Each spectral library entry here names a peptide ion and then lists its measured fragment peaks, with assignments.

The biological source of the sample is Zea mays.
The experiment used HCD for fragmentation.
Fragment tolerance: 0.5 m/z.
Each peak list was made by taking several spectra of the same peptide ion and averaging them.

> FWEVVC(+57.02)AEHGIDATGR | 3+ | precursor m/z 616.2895
129.4 [95]
130.2 [95]
133.5 [234]
136.0 [114]
137.1 [101]
138.0 [72]
147.1 [186]
158.2 [85] <y1-NH3>
159.1 [269] <immonium W>
170.1 [134]
171.2 [148]
175.1 [1000] <y1>
176.3 [84]
183.2 [77]
187.1 [311]
201.2 [232]
211.1 [68]
219.1 [78]
229.2 [180]
232.2 [116] <y2>
260.1 [81] <y5^2>
306.2 [596] <a2>
307.2 [71]
310.2 [74]
316.2 [136] <b2-H2O or y3-NH3>
333.3 [68] <y3>
334.2 [404] <b2>
361.2 [104]
404.3 [429] <y4>
413.9 [272] <y8^2>
450.3 [114]
460.3 [98]
463.3 [142] <b3>
513.7 [90] <y10^2>
514.4 [75]
519.3 [201] <y5>
559.4 [82]
565.4 [96]
584.7 [70] <y11-H2O^2>
585.5 [112]
594.0 [617] <y11^2>
632.4 [136] <y6>
634.5 [79] <y12-H2O^2>
636.4 [125]
643.5 [633] <y12^2>
689.5 [676] <y7>
690.4 [136] <y7 M+1>
692.8 [312] <y13^2>
693.5 [148]
741.5 [77]
748.6 [422]
757.6 [688] <y14^2>
767.4 [142]
826.5 [539] <y8>
827.6 [132] <y8 M+1>
850.6 [117] <y15^2>
955.6 [317] <y9>
956.6 [117] <y9 M+1>
985.5 [82]
1026.6 [321] <y10>
1027.5 [100] <y10 M+1>
1186.6 [302] <y11>
1187.6 [135] <y11 M+1>
1285.7 [117] <y12>
P(correct): 0.99

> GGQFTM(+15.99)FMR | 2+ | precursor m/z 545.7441
453.3 [359] <y3>
600.4 [319] <y4>
619.4 [65]
637.4 [792]
638.4 [226]
701.4 [663] <y5>
702.4 [192] <y5 M+1>
766.5 [102]
784.5 [1000]
785.5 [344]
848.5 [619] <y6>
849.5 [218] <y6 M+1>
P(correct): 0.95

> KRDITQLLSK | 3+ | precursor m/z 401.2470
120.2 [575]
129.1 [1000] <y1-H2O>
130.1 [647]
134.1 [314]
136.1 [235]
147.1 [721] <y1>
152.1 [124]
156.1 [259]
158.1 [126]
168.1 [136]
175.1 [389]
192.2 [258]
197.2 [148]
199.1 [289]
200.3 [194]
201.1 [231]
209.1 [173]
214.1 [132]
216.2 [237] <y2-H2O>
217.1 [135]
218.2 [355]
228.9 [248]
230.1 [204]
234.2 [976] <y2>
235.1 [156]
242.2 [245]
251.2 [125]
268.2 [186] <b2-NH3>
276.2 [206]
284.5 [136]
285.2 [261] <b2>
288.2 [138]
290.2 [142]
298.5 [189]
308.2 [166]
311.1 [150]
315.2 [191]
316.3 [154]
324.0 [347]
326.1 [143]
347.2 [323] <y3>
355.3 [142]
383.3 [615] <b3-NH3>
384.3 [169] <b3-NH3 M+1>
388.3 [250]
397.3 [177]
405.6 [161]
414.4 [209]
428.3 [125] <b7^2>
432.3 [191]
459.3 [287] <y8^2>
460.3 [321] <y4>
468.3 [172]
485.4 [187]
496.3 [164] <b4-NH3>
511.3 [142]
513.4 [158] <b4>
531.4 [129]
570.4 [138]
571.4 [250]
579.3 [142]
596.4 [176]
730.5 [243]
742.5 [187] <b6>
P(correct): 0.99

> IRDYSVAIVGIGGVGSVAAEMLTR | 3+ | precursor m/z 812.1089
136.0 [116]
185.2 [73]
285.2 [68]
356.3 [76]
720.5 [356] <y6>
791.5 [687] <y7>
805.5 [449] <b7>
843.6 [72]
890.6 [403] <y8>
918.6 [499] <b8>
919.6 [232] <b8 M+1>
961.6 [89]
978.7 [104]
989.6 [108] <a9>
1017.7 [353] <b9>
1018.6 [159] <b9 M+1>
1034.6 [1000] <y10>
1035.7 [485] <y10 M+1>
1036.6 [123]
1074.6 [720] <b10>
1075.7 [297] <b10 M+1>
1076.7 [109]
1133.7 [140] <y11>
1134.7 [70] <y11 M+1>
1159.8 [112] <a11>
1187.7 [137] <b11>
1190.7 [267] <y12>
1191.7 [125] <y12 M+1>
1244.8 [108] <b12>
1247.7 [489] <y13>
1248.7 [241] <y13 M+1>
1301.8 [222] <b13>
1417.9 [142] <y15>
P(correct): 0.99